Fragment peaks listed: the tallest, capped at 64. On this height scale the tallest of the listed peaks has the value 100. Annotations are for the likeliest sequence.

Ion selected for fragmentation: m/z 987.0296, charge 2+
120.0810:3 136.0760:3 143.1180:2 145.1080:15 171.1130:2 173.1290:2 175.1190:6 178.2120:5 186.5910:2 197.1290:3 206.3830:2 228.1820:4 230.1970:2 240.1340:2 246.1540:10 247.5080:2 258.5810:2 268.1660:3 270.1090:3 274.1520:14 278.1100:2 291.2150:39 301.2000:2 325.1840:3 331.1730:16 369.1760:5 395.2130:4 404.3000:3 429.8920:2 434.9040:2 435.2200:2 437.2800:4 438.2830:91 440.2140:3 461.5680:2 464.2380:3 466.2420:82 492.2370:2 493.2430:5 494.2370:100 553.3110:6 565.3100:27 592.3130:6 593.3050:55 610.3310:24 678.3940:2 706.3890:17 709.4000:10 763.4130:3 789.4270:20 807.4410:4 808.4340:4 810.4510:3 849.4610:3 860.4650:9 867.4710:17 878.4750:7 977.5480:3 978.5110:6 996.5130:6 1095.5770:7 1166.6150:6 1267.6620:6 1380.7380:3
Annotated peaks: 494.2370 b3 | 438.2830 y2 | 466.2420 a3 | 593.3050 b4 | 291.2150 y1 | 565.3100 a4 | 610.3310 y4 | 789.4270 b6-H2O | 706.3890 b5 | 867.4710 y7 | 331.1730 b2 | 145.1080 tag ion | 274.1520 b1 | 246.1540 a1 | 709.4000 y5 | 860.4650 b7-H2O | 1095.5770 y9 | 878.4750 b7 | 996.5130 y8 | 553.3110 y3 | 978.5110 prec-NH3++ | 1267.6620 y11 | 1166.6150 y10 | 807.4410 b6 | 810.4510 y6 | 977.5480 b8 | 120.0810 imm. F | 1380.7380 y12 | 136.0760 imm. Y | 849.4610 y7-H2O | 678.3940 a5 | 143.1180 internal-AV-CO | 171.1130 internal-AV
Candidate sequences:
1) [iTRAQ4plex]-EGYVLTAVEGTVGDFK[iTRAQ4plex] [99%]
Modifications: an iTRAQ 4-plex tag on the N-terminus and an iTRAQ 4-plex tag on K16
Formula: C84[13C]6H141N19[15N]2O28
Precursor mass error: +2.5 ppm
Cleavages seen: 15 of 15
Observed mass: 1972.045 Da

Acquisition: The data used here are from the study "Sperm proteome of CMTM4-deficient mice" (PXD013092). Organism: Mus musculus. Sample conditions: material: sperm; itraq mix: Cmtm4 knockout and wild type. Cleavage enzyme: trypsin. The measurements were made on Q Exactive.